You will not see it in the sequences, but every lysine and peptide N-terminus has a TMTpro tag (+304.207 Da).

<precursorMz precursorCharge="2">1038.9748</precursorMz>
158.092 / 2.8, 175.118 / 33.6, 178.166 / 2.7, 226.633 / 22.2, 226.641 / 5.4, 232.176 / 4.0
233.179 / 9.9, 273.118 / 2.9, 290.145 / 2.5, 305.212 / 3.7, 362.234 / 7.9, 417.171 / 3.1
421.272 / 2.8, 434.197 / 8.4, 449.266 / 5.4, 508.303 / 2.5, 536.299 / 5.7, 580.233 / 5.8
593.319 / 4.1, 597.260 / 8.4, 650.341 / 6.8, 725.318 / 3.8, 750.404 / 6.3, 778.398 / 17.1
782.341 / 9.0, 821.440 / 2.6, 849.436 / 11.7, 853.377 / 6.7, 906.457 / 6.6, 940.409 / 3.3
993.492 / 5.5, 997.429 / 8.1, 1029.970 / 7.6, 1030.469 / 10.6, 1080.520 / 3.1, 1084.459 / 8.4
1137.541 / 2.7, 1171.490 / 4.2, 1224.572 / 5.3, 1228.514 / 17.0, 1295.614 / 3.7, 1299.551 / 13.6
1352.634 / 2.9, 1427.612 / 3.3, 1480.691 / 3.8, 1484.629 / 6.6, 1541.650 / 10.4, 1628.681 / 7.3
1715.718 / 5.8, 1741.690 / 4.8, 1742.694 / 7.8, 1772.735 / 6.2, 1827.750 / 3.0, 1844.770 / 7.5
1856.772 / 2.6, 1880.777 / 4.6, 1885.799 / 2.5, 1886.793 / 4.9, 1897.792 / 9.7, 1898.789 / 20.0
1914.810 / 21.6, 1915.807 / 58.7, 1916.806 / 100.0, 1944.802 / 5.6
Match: GSSGGQAGSSGSAGQYGSDR (0.99)
Mods: only the fixed ones | Calculated monoisotopic mass: 2075.9429 Da | Bonds covered: 18 of 19 | Species: Mus musculus | Order not shown by the fragments: G17-S18
Identified fragments:
158.092 / 2.8 y1-NH3, 175.118 / 33.6 y1, 178.166 / 2.7 ?, 226.633 / 22.2 ?, 226.641 / 5.4 ?, 232.176 / 4.0 ?
233.179 / 9.9 ?, 273.118 / 2.9 y2-NH3, 290.145 / 2.5 y2, 305.212 / 3.7 tag ion, 362.234 / 7.9 b1, 417.171 / 3.1 y4-NH3
421.272 / 2.8 a2, 434.197 / 8.4 y4, 449.266 / 5.4 b2, 508.303 / 2.5 a3, 536.299 / 5.7 b3, 580.233 / 5.8 y5-NH3
593.319 / 4.1 b4, 597.260 / 8.4 y5, 650.341 / 6.8 b5, 725.318 / 3.8 y6, 750.404 / 6.3 a6, 778.398 / 17.1 b6
782.341 / 9.0 y7, 821.440 / 2.6 a7, 849.436 / 11.7 b7, 853.377 / 6.7 y8, 906.457 / 6.6 b8, 940.409 / 3.3 y9
993.492 / 5.5 b9, 997.429 / 8.1 y10, 1029.970 / 7.6 precursor-H2O²⁺, 1030.469 / 10.6 precursor-NH3²⁺, 1080.520 / 3.1 b10, 1084.459 / 8.4 y11
1137.541 / 2.7 b11, 1171.490 / 4.2 y12, 1224.572 / 5.3 b12, 1228.514 / 17.0 y13, 1295.614 / 3.7 b13, 1299.551 / 13.6 y14
1352.634 / 2.9 b14, 1427.612 / 3.3 y15, 1480.691 / 3.8 b15, 1484.629 / 6.6 y16, 1541.650 / 10.4 y17, 1628.681 / 7.3 y18
1715.718 / 5.8 y19, 1741.690 / 4.8 ?, 1742.694 / 7.8 ?, 1772.735 / 6.2 ?, 1827.750 / 3.0 ?, 1844.770 / 7.5 ?
1856.772 / 2.6 ?, 1880.777 / 4.6 ?, 1885.799 / 2.5 b19-NH3, 1886.793 / 4.9 b19-NH3+i, 1897.792 / 9.7 ?, 1898.789 / 20.0 ?
1914.810 / 21.6 ?, 1915.807 / 58.7 ?, 1916.806 / 100.0 ?, 1944.802 / 5.6 ?

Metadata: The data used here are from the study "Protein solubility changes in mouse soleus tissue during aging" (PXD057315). Sample from Mus musculus. Proteolysis: trypsin. Instrument: Orbitrap Exploris 480; fragmentation: HCD.